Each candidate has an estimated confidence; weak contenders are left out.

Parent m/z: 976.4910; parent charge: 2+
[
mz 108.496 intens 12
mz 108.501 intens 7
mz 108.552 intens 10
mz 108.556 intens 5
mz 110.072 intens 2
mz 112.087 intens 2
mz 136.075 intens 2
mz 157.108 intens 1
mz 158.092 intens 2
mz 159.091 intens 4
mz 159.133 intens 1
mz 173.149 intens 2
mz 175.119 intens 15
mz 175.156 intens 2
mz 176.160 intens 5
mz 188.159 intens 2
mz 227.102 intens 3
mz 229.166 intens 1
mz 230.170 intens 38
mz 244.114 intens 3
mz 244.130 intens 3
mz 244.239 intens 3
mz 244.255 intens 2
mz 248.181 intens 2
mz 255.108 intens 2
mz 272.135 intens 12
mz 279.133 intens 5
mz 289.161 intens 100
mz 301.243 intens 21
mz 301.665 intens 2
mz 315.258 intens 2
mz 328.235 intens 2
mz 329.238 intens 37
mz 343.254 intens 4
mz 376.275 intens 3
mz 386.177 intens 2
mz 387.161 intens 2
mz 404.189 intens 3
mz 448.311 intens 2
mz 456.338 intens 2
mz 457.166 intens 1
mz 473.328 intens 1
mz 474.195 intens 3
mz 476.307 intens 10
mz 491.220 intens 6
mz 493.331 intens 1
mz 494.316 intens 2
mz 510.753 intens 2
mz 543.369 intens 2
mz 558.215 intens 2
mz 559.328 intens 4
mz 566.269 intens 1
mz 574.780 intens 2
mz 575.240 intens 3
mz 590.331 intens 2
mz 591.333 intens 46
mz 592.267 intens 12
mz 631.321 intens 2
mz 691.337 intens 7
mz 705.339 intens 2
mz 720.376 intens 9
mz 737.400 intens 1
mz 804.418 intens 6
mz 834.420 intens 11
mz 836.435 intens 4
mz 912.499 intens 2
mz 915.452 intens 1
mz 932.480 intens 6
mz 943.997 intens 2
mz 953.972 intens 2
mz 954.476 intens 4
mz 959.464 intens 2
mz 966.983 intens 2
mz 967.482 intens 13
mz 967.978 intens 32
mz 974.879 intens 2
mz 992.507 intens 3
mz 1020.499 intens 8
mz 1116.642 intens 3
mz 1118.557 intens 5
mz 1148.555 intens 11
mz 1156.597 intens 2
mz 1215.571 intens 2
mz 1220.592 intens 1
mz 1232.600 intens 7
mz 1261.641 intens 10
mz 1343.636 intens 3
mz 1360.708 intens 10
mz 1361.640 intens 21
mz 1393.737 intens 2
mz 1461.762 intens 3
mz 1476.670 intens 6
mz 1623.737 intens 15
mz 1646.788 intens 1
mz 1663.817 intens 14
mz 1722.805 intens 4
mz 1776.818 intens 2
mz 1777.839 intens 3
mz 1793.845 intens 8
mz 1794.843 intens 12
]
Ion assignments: 175.119 [y1]; 289.161 [y2]; 404.189 [y3]; 491.220 [y4]; 592.267 [y5]; 691.337 [y6]; 804.418 [y7]; 932.480 [y8]; 1118.557 [y9]; 1232.600 [y10]; 1361.640 [y11]; 1476.670 [y12]; 1623.737 [y13]; 329.238 [b1]; 476.307 [b2]; 591.333 [b3]; 720.376 [b4]; 834.420 [b5]; 1020.499 [b6]; 1148.555 [b7]; 1261.641 [b8]; 1360.708 [b9]; 1461.762 [b10]; 1663.817 [b12]; 157.108 [y1-H2O]; 158.092 [y1-NH3]; 272.135 [y2-NH3]; 386.177 [y3-H2O]; 387.161 [y3-NH3]; 474.195 [y4-NH3]; 575.240 [y5-NH3]; 915.452 [y8-NH3]; 1215.571 [y10-NH3]; 1343.636 [y11-H2O]; 1646.788 [b12-NH3]; 301.243 [a1]; 448.311 [a2]; 992.507 [a6]; 967.482 [prec-H2O^2]; 967.978 [prec-NH3^2]; 112.087 [Imm-R-NH3]; 159.091 [Imm-W]; 230.170 [whole tag]
Best hit: [+229.1629]-VFDENWQLVTSDNR
Conf.: firm, 99%
Not ruled out: -
Modified residues: a TMT 6/10/11-plex tag on the N-terminus
Elemental formula: C83[13C]4H131N22[15N]O28
Precursor neutral mass: 1950.967 Da

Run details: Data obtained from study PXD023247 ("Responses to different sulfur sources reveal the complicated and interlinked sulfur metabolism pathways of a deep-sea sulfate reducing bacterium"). The sample was obtained from Oceanidesulfovibrio marinus. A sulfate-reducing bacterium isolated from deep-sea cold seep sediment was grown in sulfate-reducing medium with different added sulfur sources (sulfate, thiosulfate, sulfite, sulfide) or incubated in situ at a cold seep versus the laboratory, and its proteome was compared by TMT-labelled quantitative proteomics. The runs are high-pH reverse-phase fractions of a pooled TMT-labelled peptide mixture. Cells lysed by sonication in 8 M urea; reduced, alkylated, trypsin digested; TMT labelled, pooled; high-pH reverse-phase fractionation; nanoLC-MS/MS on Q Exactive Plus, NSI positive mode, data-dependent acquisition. Experimental condition: run type: fraction series; strain: CS1; material: cells. The peptides come from proteins digested with trypsin. How were the spectra acquired? On Q Exactive Plus, using HCD.